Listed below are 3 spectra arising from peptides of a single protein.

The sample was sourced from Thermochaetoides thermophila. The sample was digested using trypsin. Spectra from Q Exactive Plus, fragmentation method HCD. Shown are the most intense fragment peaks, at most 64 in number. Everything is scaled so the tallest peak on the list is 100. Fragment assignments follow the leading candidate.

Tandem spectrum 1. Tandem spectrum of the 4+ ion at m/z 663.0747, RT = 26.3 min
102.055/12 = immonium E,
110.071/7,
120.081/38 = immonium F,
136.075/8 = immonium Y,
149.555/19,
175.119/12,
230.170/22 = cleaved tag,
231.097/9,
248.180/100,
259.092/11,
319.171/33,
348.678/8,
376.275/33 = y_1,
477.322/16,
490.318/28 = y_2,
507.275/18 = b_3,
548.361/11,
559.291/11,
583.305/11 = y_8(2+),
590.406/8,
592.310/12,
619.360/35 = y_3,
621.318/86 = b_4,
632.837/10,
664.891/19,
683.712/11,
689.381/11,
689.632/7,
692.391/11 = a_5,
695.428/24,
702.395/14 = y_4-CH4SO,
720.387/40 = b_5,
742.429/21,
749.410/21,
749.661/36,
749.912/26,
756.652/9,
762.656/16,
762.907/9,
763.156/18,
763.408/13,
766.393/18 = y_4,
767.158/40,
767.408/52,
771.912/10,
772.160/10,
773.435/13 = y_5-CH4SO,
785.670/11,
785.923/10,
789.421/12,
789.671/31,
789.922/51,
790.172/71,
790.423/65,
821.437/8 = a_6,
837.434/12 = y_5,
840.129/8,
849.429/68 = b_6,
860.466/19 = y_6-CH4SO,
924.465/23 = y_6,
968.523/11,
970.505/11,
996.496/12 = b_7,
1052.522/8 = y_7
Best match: [+229.1629]-GGYNVEFTEEELQSAM[+15.9949]ENK[+229.1629]
Confidence in the match: 99%

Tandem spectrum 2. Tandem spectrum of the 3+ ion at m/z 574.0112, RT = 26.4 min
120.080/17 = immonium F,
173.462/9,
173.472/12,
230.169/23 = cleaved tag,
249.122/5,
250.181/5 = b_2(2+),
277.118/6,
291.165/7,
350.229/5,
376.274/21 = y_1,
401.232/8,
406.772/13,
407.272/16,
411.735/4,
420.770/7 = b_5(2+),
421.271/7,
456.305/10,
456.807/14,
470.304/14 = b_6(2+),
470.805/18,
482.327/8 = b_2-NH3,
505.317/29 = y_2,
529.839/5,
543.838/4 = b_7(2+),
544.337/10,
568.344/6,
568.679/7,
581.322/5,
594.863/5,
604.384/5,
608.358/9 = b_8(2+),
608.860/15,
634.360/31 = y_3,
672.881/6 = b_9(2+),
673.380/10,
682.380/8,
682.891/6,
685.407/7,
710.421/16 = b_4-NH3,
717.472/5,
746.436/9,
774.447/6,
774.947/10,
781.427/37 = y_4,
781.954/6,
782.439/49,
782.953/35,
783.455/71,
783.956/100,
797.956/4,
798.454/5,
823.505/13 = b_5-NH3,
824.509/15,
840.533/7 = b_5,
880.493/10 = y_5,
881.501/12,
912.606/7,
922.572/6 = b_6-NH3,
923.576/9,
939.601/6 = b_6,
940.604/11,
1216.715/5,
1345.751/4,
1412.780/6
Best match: [+229.1629]-LRPMLVFEEK[+229.1629]
Confidence in the match: 99%

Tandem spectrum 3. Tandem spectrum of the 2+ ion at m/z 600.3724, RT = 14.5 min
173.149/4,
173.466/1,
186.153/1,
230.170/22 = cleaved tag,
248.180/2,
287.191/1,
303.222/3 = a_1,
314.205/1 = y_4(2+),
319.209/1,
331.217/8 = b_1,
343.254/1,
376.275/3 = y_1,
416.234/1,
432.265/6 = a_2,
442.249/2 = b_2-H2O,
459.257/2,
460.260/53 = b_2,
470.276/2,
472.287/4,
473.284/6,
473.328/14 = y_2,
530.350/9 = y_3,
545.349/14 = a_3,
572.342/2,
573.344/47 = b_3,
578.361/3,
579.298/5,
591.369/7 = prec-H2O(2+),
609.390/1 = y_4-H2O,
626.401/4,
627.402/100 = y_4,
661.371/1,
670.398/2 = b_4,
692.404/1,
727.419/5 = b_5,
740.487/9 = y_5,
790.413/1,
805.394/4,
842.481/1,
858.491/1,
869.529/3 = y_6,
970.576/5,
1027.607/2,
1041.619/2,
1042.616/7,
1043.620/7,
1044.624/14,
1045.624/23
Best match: [+229.1629]-TEIPGPK[+229.1629]
Confidence in the match: 99%

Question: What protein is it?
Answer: 4-aminobutyrate aminotransferase (CTHT_0025770, G0S677, Chaetomium thermophilum).

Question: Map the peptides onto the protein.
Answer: TEIPGPK (56-62), GGYNVEFTEEELQSAMENK (193-211), LRPMLVFEEK (481-490).

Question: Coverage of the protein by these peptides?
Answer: That is 36 of 506 residues, so 7%.